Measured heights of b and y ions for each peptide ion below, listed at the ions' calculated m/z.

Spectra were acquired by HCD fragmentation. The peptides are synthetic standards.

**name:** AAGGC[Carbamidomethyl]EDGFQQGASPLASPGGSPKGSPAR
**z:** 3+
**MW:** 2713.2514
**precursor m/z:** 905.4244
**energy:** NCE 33
    m/z (Th)       Int. %   annotation
     143.081            7          b_2
     175.119           11          y_1
     200.103            5          b_3
     257.124           11          b_4
     343.209           10          y_3
     356.709            5       y_7^2+
     400.225            3       y_8^2+
     417.155            5          b_5
     428.735            3       y_9^2+
     430.241            3          y_4
     457.246            5      y_10^2+
     487.262           12          y_5
     505.773           68      y_11^2+
     546.198            6          b_6
     549.289           36      y_12^2+
     584.807           13      y_13^2+
     615.357            3          y_6
     641.349            2      y_14^2+
     661.225            8          b_7
     689.875           40      y_15^2+
     712.410           27          y_7
     718.246            4          b_8
     733.392           19      y_16^2+
     768.910            3      y_17^2+
     797.421           17      y_18^2+
     799.442            4          y_8
     856.464            5          y_9
     861.450           16      y_19^2+
     865.315            7          b_9
     913.485           10         y_10
     925.479            7      y_20^2+
    1010.538          100         y_11
    1027.524            7      y_22^2+
    1085.038            5      y_23^2+
    1097.570           43         y_12
    1121.432            4         b_11
    1168.607           26         y_13
    1281.691            6         y_14
    1336.522            4         b_14
    1378.744           25         y_15
    1465.776            7         y_16
    1593.834            5         y_18
$$$$

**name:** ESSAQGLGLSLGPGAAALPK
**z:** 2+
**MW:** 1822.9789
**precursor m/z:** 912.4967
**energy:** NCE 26
    m/z (Th)       Int. %   annotation
     147.113           17          y_1
     244.166           82          y_2
     357.250           14          y_3
     428.287            7          y_4
     499.324           12          y_5
     503.210            9          b_5
     560.231           11          b_6
     673.315           18          b_7
     724.435           37          y_8
     725.425           15      y_16^2+
     730.337           20          b_8
     781.457           94          y_9
     843.421           20          b_9
     894.541           56         y_10
     981.573           80         y_11
    1094.657           17         y_12
    1151.678          100         y_13
    1264.762           16         y_14
    1321.784           56         y_15
    1449.842           11         y_16
$$$$

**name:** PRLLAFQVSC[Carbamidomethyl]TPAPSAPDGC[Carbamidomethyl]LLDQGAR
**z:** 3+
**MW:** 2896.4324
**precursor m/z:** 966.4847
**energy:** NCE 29
    m/z (Th)       Int. %   annotation
     175.119           10          y_1
     303.178            5          y_3
     413.750           15       b_7^2+
     431.236           50          y_4
     463.285            4       b_8^2+
     480.329            6          b_4
     506.801            5       b_9^2+
     546.263           17          y_5
     551.366            5          b_5
     601.285           47      y_11^2+
     636.804            9      y_12^2+
     659.347           17          y_6
     698.435           10          b_6
     728.846           35      y_14^2+
     764.365            4      y_15^2+
     772.431            9          y_7
     812.891            5      y_16^2+
     826.493           23          b_7
     925.562           20          b_8
     932.462            6          y_8
     989.483           40          y_9
    1012.594            9          b_9
    1104.510           16         y_10
    1201.563          100         y_11
    1272.600           13         y_12
    1273.672           31         b_11
    1359.632           10         y_13
    1441.762           35         b_13
    1456.685           42         y_14
    1624.775           15         y_16
    1696.884            6         b_16
$$$$

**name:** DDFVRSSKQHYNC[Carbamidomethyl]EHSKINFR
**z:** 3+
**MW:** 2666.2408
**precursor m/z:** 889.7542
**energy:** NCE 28
    m/z (Th)       Int. %   annotation
     175.119           58          y_1
     436.230           42          y_3
     451.254           38       y_7^2+
     600.791           60      b_10^2+
     652.812           44      y_10^2+
     677.409           26          y_5
     682.323           89      b_11^2+
     734.344          100      y_11^2+
     739.345           39      b_12^2+
     764.441           80          y_6
     802.873           58      y_12^2+
     819.360           23      b_13^2+
     901.500           77          y_7
     952.411           29      b_15^2+
    1190.573           32          y_9
    1200.576           28         b_10
    1304.616           29         y_10
$$$$

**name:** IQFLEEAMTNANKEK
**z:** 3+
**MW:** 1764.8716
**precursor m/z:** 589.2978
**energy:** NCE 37
    m/z (Th)       Int. %   annotation
     147.113           36          y_1
     242.150          100          b_2
     389.218           33          b_3
     402.714            4       y_7^2+
     404.250           31          y_3
     468.234            4       y_8^2+
     503.753           15       y_9^2+
     518.293           41          y_4
     568.274           31      y_10^2+
     589.330           74          y_5
     632.796           23      y_11^2+
     689.338            5      y_12^2+
     703.373           56          y_6
     762.872           12      y_13^2+
     804.421           94          y_7
     935.461           69          y_8
    1006.499           63          y_9
    1135.541           41         y_10
    1264.584           36         y_11
    1377.668            5         y_12
$$$$

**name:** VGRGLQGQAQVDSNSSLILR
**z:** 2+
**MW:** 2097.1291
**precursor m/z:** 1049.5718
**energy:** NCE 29
    m/z (Th)       Int. %   annotation
     175.119           23          y_1
     288.203            4          y_2
     313.198            7          b_3
     401.287            3          y_3
     483.304            5          b_5
     611.362            4          b_6
     688.435            3          y_6
     792.890            4      b_16^2+
     796.442            4          b_8
     802.478            2          y_7
     849.432            5      b_17^2+
     889.510          100          y_8
     905.974            5      b_18^2+
     971.527            4      y_18^2+
     995.538            3         b_10
    1004.537            8          y_9
    1094.607            7         b_11
    1103.605            6         y_10
    1209.633           88         b_12
    1231.664            7         y_11
    1296.666            3         b_13
    1302.701            8         y_12
    1410.708            3         b_14
    1487.781           10         y_14
    1785.945            6         y_17
    1924.025           10         b_19
    1942.047            4         y_18
$$$$

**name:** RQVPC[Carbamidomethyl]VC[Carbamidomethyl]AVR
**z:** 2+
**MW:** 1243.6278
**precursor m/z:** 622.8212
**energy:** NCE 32
    m/z (Th)       Int. %   annotation
     175.119          100          y_1
     274.187            5          y_2
     285.167           14          b_2
     321.163            7       b_5^2+
     345.224            7          y_3
     370.697            9       b_6^2+
     384.235           38          b_3
     431.207           14       y_7^2+
     450.713           13       b_7^2+
     480.741            2       y_8^2+
     481.288            1          b_4
     486.231           10       b_8^2+
     505.255            5          y_4
     535.765            4       b_9^2+
     604.324            7          y_5
     641.319           19          b_5
     740.387           30          b_6
     764.354            7          y_6
     861.407           99          y_7
     900.418           19          b_7
     960.475           42          y_8
     971.455           41          b_8
    1070.523           45          b_9
    1088.534           67          y_9
$$$$

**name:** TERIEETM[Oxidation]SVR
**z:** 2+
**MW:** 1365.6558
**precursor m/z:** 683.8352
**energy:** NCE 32
    m/z (Th)       Int. %   annotation
     175.119          100          y_1
     231.098           36          b_2
     274.187            9          y_2
     361.219            7          y_3
     387.199           39          b_3
     503.729            9       b_8^2+
     568.790           88       y_9^2+
     609.302           36          y_5
     629.325           40          b_5
     738.345           29          y_6
     758.368           59          b_6
     859.416           22          b_7
     867.388           32          y_7
     980.472           38          y_8
    1093.483           12          b_9
    1192.551           11         b_10
$$$$